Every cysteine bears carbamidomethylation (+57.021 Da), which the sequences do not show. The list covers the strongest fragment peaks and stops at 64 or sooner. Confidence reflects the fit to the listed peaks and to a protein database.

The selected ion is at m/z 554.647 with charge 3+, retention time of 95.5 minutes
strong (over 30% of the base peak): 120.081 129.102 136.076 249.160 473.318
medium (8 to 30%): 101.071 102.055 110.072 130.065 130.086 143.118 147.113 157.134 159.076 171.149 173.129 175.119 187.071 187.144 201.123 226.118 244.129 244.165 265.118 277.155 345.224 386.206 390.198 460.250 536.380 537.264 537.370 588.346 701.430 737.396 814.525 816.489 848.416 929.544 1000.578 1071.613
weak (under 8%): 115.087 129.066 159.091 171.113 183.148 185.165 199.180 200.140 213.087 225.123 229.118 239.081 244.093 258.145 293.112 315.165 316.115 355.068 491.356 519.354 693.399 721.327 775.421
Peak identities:
y(1): 147.113
y(4): 473.318
y(5): 588.346
y(6): 701.430
y(8): 929.544
y(9): 1000.578
y(10): 1071.613
b(2): 277.155
b(8): 848.416
y(1)-H2O: 129.102
y(1)-NH3: 130.086
y(3)-NH3++: 200.140
a(2): 249.160
internal ADK: 315.165
internal ADKA: 386.206
imm Y: 136.076
Best candidate: IYADKAADIIDGLRK
Match confidence: 0.99
Chemical formula: C74H124N20O23
Intensity explained: 43%
Backbone bonds with an ion: 9 of 14
Protein match: Paired amphipathic helix protein Sin3a (SIN3A, Q96ST3)
Organism: Homo sapiens
Stretches of unproven order: I1-Y2, A3-K5, G12-R14

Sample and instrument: Sample organism: Homo sapiens. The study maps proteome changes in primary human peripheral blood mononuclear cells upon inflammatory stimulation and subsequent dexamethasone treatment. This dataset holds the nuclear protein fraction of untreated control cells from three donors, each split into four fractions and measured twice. Conditions of this sample: material: peripheral blood mononuclear cells; treatment: untreated control; extract: nuclear proteins; method: Q Exactive LC-MS/MS. Protease: trypsin. Fragmented using HCD.